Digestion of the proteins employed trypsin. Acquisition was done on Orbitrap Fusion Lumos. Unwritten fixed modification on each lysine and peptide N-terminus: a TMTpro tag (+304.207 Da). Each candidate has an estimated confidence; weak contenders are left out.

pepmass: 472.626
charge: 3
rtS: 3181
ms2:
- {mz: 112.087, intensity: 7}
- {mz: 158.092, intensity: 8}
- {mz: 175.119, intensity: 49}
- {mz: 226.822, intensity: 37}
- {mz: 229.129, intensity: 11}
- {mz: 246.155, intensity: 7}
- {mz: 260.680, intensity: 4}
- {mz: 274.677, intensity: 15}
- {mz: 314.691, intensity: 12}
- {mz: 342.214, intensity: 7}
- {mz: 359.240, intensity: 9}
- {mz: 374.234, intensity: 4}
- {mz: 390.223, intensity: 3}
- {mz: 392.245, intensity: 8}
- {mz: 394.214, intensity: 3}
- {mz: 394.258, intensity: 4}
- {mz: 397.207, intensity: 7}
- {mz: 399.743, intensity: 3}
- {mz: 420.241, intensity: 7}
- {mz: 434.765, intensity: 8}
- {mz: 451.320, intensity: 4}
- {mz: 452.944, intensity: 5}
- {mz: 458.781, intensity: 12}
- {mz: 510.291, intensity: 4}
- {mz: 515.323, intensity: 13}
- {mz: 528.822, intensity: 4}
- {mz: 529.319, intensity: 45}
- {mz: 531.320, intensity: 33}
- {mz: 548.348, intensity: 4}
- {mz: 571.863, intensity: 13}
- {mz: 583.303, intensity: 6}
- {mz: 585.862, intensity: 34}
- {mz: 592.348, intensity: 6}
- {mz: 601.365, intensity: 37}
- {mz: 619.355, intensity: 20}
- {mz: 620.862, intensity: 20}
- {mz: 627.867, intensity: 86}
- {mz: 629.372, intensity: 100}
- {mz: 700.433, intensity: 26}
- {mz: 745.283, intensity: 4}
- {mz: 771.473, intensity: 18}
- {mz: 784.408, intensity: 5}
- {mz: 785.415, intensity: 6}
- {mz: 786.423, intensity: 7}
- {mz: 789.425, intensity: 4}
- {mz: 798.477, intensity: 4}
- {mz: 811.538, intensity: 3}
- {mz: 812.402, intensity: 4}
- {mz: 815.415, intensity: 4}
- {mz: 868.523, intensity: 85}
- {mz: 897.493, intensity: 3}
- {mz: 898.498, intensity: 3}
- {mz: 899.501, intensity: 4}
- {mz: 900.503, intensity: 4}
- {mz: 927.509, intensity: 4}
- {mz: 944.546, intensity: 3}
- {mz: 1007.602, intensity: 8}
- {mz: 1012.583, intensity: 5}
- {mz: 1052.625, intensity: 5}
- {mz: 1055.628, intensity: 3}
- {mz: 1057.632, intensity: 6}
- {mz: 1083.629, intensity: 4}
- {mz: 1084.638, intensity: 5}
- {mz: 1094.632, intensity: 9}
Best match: SRPAVELLAR, 99%
Formula: C56[13C]7H111N17[15N]2O17
Monoisotopic mass: 1414.8581 Da
Matched intensity: 51%
Backbone bonds with an ion: 9 of 9
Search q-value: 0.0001
Measured neutral mass: 1414.856 Da
Order taken from the database: none
Fragment ions: 112.087 (imm(R-NH3)); 158.092 (y1-NH3); 175.119 (y1); 229.129 (y2-NH3); 246.155 (y2); 274.677 (b2++); 314.691 (b3-NH3++); 342.214 (y3-NH3); 359.240 (y3); 392.245 (b1); 397.207 (internal-PAVE); 399.743 (b5-NH3++); 434.765 (y8++); 510.291 (internal-PAVEL); 529.319 (b7++); 531.320 (b2-NH3); 548.348 (b2); 585.862 (b8++); 601.365 (y5); 700.433 (y6); 771.473 (y7); 798.477 (b5-NH3); 868.523 (y8); 944.546 (b6); 1007.602 (y9-NH3); 1057.632 (b7)